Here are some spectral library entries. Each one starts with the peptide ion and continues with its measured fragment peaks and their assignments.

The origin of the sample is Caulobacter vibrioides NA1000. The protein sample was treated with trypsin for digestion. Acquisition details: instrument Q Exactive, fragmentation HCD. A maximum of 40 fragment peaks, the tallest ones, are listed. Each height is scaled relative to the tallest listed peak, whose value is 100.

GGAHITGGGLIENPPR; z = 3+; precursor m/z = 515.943
110.071: 34% <imm H>
112.051: 18%
120.081: 87%
129.102: 97%
130.065: 13%
130.086: 43%
136.062: 43%
136.076: 57%
143.118: 13%
147.113: 41%
152.057: 18%
157.097: 15%
159.091: 26%
159.113: 13%
175.119: 72% <y1>
187.107: 23%
272.171: 23% <y2>
352.197: 13% <y3-NH3>
369.223: 69% <y3>
397.219: 17%
418.225: 30% <b5-H2O>
436.231: 21% <b5>
461.249: 13%
475.738: 14%
481.888: 17%
483.268: 73% <y4>
533.251: 17%
537.282: 14% <b6>
571.283: 25%
581.323: 18%
594.297: 17% <b7>
612.309: 100% <y5>
708.339: 64% <b9>
710.363: 38%
725.395: 31% <y6>
726.385: 19%
793.426: 19% <a10>
800.389: 19%
821.425: 80% <b10>
1014.314: 15%
How sure: 99%